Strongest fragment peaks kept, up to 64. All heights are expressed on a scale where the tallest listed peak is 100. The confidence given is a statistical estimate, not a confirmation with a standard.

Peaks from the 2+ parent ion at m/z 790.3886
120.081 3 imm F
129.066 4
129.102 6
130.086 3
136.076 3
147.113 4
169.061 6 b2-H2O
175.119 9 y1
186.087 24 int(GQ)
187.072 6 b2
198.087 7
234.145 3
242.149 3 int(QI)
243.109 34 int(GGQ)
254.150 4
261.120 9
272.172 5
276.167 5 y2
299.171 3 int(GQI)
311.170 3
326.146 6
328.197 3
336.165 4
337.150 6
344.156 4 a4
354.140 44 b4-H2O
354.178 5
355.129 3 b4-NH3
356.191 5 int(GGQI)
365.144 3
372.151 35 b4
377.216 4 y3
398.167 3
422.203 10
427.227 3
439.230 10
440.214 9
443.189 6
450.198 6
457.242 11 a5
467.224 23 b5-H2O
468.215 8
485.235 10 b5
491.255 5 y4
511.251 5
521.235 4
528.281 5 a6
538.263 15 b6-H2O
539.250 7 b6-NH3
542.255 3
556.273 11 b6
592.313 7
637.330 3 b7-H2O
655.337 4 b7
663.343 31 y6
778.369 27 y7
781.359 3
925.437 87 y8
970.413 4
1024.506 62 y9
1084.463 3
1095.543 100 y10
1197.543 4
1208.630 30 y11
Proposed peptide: EGGQIAVFDATNTTR 99%
Modifications: none; Chemical formula: C66H106N20O25; Monoisotopic mass: 1578.7638 Da; Precursor mass error: -0.7 ppm; Share of listed intensity explained: 79%; Backbone bonds with an ion: 11 of 14; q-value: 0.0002; From protein: 6-phosphofructo-2-kinase/fructose-2,6-bisphosphatase 3 (PFKFB3, Q16875); Location: 117-131; Protein's organism: Homo sapiens

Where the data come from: The biological source of the sample is Homo sapiens. Sample conditions: strain: HEK293T; material: cells (anti-FLAG immunoprecipitate); treatment: empty vector control; time: 48 h after transfection; extract: glycine eluate, trypsin digest. Proteins were proteolysed with trypsin. Fragmentation was carried out by HCD, with Q Exactive as the instrument.